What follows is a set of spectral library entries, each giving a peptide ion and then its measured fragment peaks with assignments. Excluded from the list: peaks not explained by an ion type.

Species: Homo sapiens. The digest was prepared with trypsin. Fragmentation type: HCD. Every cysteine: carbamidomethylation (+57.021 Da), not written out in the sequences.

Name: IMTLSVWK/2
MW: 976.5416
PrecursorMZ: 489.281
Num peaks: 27
104.053 9 M immonium
129.103 4 y1-H2O
130.087 2 y1-NH3
147.113 5 y1
159.092 4 W immonium
187.144 3 internal TL-CO
215.139 3 internal TL
217.137 80 a2
233.095 1 internal MT
245.132 15 b2
284.161 5 internal TLS-H2O
302.171 2 internal TLS
315.183 1 y2-H2O
316.166 2 y2-NH3
328.169 4 b3-H2O
333.193 29 y2
346.181 4 b3
358.211 1 y6-H2O 2+
423.730 6 y7-H2O 2+
432.260 6 y3
480.275 9 precursor-H2O 2+
519.293 17 y4
632.378 15 y5
715.414 3 y6-H2O
733.426 100 y6
846.457 16 y7-H2O
864.466 38 y7
ID confidence: almost certain, 99%

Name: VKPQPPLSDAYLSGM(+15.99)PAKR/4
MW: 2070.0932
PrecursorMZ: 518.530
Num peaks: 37
136.075 100 Y immonium
175.119 24 y1
228.170 21 b2
274.103 24 internal SDA
275.671 16 b5 2+
308.196 20 b3-NH3
324.196 28 b6 2+
338.183 16 y6 2+
349.699 36 y7-CH4SO 2+
350.134 12 internal DAY
381.699 90 y7 2+
406.243 29 y8-CH4SO 2+
436.253 14 b4-NH3
437.164 11 internal SDAY
438.241 80 y8 2+
453.281 14 b4
471.303 98 y4
510.254 33 internal PPLSD
540.279 16 y15 3+
540.613 18 y15 3+ iso1
550.331 23 b5
555.290 21 y10 2+
581.293 14 internal PPLSDA
611.364 26 y6-CH4SO
612.806 18 y11 2+
624.321 27 y12-CH4SO 2+
656.320 33 y12 2+
675.360 32 y6
698.392 68 y7-CH4SO
762.389 93 y7
777.917 20 y15-CH4SO 2+
801.407 12 y15-NH3 2+
809.914 39 y15 2+
811.479 17 y8-CH4SO
875.473 37 y8
962.526 22 b9
1033.568 22 b10
ID confidence: almost certain, 99%

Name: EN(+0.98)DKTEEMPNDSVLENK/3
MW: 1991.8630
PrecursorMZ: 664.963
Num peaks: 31
102.056 53 a1
104.053 39 M immonium
129.103 100 y1-H2O
130.087 34 y1-NH3
147.113 65 y1
212.103 24 internal PN
213.087 16 internal TE-H2O
215.139 33 internal LE-CO
217.081 10 a2
231.097 10 internal TE
241.081 9 internal EE-H2O
243.133 36 internal LE
244.130 7 y2-NH3
245.076 17 b2
259.091 8 internal EE
261.156 45 y2
327.130 32 internal PND
390.197 9 y3
499.740 18 y9-NH3 2+
503.283 40 y4
508.258 87 y9 2+
602.349 9 y5
689.376 25 y6
804.400 22 y7
829.326 38 b7-H2O
847.330 30 b7
901.434 7 y8-NH3
918.457 30 y8
960.364 33 b8-H2O
978.375 20 b8
1015.505 57 y9
ID confidence: almost certain, 99%

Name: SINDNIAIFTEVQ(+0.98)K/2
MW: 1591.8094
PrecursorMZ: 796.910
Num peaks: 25
120.081 20 F immonium
129.102 7 y1-H2O
130.087 4 y1-NH3
147.112 16 y1
173.128 100 a2
185.128 5 internal IA
201.123 46 b2
202.080 5 internal ND-CO
228.134 8 internal IN
229.118 11 internal EV
230.077 22 internal ND
231.098 7 internal TE
276.155 6 y2
315.164 6 b3
344.121 22 internal NDN
375.224 6 y3
504.267 10 y4
526.221 5 b5-H2O
527.212 7 b5-NH3
605.315 7 y5
640.288 5 b6-NH3
752.379 38 y6
936.499 54 y8
1163.639 10 y10
1392.687 9 y12
ID confidence: almost certain, 99%

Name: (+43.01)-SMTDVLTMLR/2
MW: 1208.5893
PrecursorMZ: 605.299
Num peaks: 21
217.082 8 internal TD
244.074 36 b2-H2O
262.086 12 b2
288.202 15 y2
330.112 6 internal MTD-H2O
335.138 5 a3
345.122 10 b3-H2O
348.124 10 internal MTD
363.132 8 b3
419.242 19 y3
460.150 22 b4-H2O
478.160 24 b4
520.290 66 y4
531.280 7 y9-H2O 2+
577.226 14 b5
633.374 100 y5
732.442 56 y6
847.469 79 y7
930.508 7 y8-H2O
948.516 76 y8
1079.551 10 y9
ID confidence: almost certain, 99%